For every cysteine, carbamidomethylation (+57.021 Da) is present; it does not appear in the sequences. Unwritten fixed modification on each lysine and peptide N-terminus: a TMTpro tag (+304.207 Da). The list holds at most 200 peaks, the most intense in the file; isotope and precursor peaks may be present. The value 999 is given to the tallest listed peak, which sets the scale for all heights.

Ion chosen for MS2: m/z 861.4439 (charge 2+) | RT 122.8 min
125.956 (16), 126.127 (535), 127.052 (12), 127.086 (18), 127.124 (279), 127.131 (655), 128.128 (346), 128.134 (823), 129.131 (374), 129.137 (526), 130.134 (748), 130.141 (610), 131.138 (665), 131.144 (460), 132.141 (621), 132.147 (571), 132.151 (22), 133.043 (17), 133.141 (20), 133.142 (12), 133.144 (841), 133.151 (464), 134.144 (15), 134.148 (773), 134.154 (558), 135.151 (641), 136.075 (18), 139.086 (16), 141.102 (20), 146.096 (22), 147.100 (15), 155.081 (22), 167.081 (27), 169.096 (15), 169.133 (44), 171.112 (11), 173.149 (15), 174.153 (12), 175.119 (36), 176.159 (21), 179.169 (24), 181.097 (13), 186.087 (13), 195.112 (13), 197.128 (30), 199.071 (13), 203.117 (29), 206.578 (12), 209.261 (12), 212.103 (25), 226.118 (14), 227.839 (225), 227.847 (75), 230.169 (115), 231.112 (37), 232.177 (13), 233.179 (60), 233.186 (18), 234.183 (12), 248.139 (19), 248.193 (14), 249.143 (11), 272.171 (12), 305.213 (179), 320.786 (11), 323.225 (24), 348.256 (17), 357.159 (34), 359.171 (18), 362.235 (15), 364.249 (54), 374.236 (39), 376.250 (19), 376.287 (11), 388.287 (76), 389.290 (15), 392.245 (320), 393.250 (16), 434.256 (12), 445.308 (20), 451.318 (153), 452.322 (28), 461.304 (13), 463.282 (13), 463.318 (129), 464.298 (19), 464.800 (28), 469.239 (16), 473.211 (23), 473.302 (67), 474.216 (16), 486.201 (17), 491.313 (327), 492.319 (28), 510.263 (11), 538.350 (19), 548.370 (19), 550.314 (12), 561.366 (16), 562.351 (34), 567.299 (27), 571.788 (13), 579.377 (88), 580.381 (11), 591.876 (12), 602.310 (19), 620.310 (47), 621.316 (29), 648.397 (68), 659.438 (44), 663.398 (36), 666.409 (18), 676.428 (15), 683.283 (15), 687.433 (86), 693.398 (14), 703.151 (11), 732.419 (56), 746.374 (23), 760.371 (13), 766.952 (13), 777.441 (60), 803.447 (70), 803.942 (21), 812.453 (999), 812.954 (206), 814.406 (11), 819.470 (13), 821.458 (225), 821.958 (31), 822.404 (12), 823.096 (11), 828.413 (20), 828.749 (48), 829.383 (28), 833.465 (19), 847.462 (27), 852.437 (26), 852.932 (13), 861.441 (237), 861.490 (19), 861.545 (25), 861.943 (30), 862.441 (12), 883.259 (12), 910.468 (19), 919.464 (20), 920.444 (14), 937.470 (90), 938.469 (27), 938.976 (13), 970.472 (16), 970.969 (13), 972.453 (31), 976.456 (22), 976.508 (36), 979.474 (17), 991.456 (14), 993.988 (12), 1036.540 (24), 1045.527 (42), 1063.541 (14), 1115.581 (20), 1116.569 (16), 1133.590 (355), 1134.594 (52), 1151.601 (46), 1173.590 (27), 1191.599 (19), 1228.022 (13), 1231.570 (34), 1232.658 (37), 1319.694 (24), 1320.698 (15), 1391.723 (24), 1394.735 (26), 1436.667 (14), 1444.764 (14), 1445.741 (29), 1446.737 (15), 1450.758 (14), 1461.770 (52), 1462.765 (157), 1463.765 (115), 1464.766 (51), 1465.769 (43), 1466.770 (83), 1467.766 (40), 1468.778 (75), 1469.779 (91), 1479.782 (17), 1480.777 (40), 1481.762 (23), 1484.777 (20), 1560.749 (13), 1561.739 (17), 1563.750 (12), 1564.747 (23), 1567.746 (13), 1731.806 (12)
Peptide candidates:
1. SVPVCES(+79.97)QK - 99%
Chemical formula: C58[13C]14H123N14[15N]4O25PS; Organism: Homo sapiens; Observed mass: 1720.873 Da; Order not fixed by the main ion series: P3-V4
Assigned peaks: 126.127 is tag reporter, 127.124 is tag reporter, 127.131 is tag reporter, 128.128 is tag reporter, 128.134 is tag reporter, 129.131 is tag reporter, 129.137 is tag reporter, 130.134 is tag reporter, 130.141 is tag reporter, 131.138 is tag reporter, 131.144 is tag reporter, 132.141 is tag reporter, 132.147 is tag reporter, 132.151 is tag reporter, 133.043 is imm(C(cam)), 133.141 is tag reporter, 133.142 is tag reporter, 133.144 is tag reporter, 133.151 is tag reporter, 134.144 is tag reporter, 134.148 is tag reporter, 134.154 is tag reporter, 135.151 is tag reporter, 169.133 is internal VP-CO, 197.128 is internal VP, 305.213 is whole tag, 357.159 is internal PVC, 364.249 is a1, 392.245 is b1, 393.250 is b1 13C, 451.318 is y1, 452.322 is y1 13C, 463.318 is a2, 469.239 is y5-H3PO4 2+, 473.302 is b2-H2O, 486.201 is internal PVCE, 491.313 is b2, 492.319 is b2 13C, 561.366 is y2-H2O, 562.351 is y2-NH3, 567.299 is y7-H3PO4 2+, 579.377 is y2, 580.381 is y2 13C, 648.397 is y3-H3PO4, 659.438 is a4, 687.433 is b4, 746.374 is y3, 777.441 is y4-H3PO4, 812.453 is p-H3PO4 2+, 812.954 is p-H3PO4 2+ 13C, 819.470 is a5, 847.462 is b5, 852.437 is p-H2O 2+, 852.932 is p-H2O 2+ 13C, 861.441 is p 2+, 861.943 is p 2+ 13C, 862.441 is p 2+ 13C2, 937.470 is y5-H3PO4, 938.469 is y5-H3PO4 13C, 976.508 is b6, 1036.540 is y6-H3PO4, 1045.527 is b7-H3PO4, 1133.590 is y7-H3PO4, 1134.594 is y7-H3PO4 13C, 1173.590 is b8-H3PO4, 1231.570 is y7, 1232.658 is y8-H3PO4

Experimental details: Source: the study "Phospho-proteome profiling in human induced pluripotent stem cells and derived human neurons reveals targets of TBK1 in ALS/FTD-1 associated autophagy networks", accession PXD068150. The sample was taken from Homo sapiens. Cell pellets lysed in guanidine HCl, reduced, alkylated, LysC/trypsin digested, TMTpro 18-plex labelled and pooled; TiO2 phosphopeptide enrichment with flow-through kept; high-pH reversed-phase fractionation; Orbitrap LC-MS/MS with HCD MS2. The sample: method: TMTpro 18-plex, Orbitrap HCD MS2. Enzyme used for proteolysis: trypsin. Precursor fragmentation: HCD.